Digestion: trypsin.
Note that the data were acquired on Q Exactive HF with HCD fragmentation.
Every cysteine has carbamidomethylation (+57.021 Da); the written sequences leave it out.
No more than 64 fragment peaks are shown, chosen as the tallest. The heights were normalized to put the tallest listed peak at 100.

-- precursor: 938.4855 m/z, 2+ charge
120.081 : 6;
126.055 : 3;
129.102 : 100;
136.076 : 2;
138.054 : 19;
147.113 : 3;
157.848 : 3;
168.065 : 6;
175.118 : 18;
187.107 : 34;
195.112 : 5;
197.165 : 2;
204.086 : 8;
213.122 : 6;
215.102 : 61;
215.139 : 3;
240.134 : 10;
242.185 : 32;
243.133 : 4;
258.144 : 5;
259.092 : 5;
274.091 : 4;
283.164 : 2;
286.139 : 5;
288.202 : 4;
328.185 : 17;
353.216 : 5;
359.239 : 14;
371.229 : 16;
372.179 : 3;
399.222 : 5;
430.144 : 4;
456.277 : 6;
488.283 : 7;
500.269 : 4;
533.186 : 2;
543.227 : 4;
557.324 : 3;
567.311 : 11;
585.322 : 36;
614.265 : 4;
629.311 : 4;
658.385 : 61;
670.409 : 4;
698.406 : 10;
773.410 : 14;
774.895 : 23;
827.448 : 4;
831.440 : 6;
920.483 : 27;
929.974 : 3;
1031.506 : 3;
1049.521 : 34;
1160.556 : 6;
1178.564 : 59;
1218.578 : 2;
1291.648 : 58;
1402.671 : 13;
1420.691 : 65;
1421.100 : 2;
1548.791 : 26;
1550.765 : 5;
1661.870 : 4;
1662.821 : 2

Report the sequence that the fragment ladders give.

The precursor at m/z 938.4855 with charge 2+ has a neutral mass of 1874.956 Da.

y ions, from the C-terminus, starting at water plus a proton (19.018):
y1 175.118: +156.100 = R
y2 288.202: +113.084 = L/I
y3 359.239: +71.037 = A
y4 488.283: +129.044 = E
y6 658.385: +170.102 = a mass that would fit A + V, or G + L/I
y7 773.410: +115.025 = D
y8 920.483: +147.073 = F
y9 1049.521: +129.038 = E
y10 1178.564: +129.043 = E
y11 1291.648: +113.084 = L/I
y12 1420.691: +129.043 = E
y13 1548.791: +128.100 = K
y14 1661.870: +113.079 = L/I
Gap between the last y ion and the whole peptide (MH+): 214.09 = a mass that would fit D + V

b ions, from the N-terminus, starting at a proton (1.007):
b2 215.102: +214.095 = a mass that would fit D + V
b3 328.185: +113.083 = L/I
b4 456.277: +128.092 = K
b5 585.322: +129.045 = E
b6 698.406: +113.084 = L/I
b7 827.448: +129.042 = E
b(n) 1218.578: +391.130 = a gap, left open

Partial sequence: {214.095}LKELEEFD{170.102}EALR. Any L could be I.

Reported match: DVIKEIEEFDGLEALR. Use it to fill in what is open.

214.095: DV, 214.095 by calculation
170.102: GL, 170.106 by calculation
Its calculated mass is 1874.963 Da, and the precursor gives 1874.956.

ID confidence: 99%
Fragment ions: 120.081 immonium F | 175.118 y1 | 187.107 a2 | 215.102 b2 | 215.139 EI-CO internal | 240.134 KE-H2O internal | 242.185 IK internal | 243.133 EI internal | 258.144 KE internal | 259.092 EE internal | 286.139 DGL internal | 288.202 y2 | 328.185 b3 | 353.216 IKE-H2O internal | 359.239 y3 | 371.229 IKE internal | 456.277 b4 | 488.283 y4 | 500.269 KEIE internal | 557.324 a5 | 567.311 b5-H2O | 585.322 b5 | 658.385 y6 | 670.409 a6 | 698.406 b6 | 773.410 y7 | 774.895 y13(2+) | 827.448 b7 | 831.440 y14(2+) | 920.483 y8 | 929.974 precursor-NH3(2+) | 1031.506 y9-H2O | 1049.521 y9 | 1160.556 y10-H2O | 1178.564 y10 | 1218.578 b10 | 1291.648 y11 | 1402.671 y12-H2O | 1420.691 y12 | 1548.791 y13 | 1661.870 y14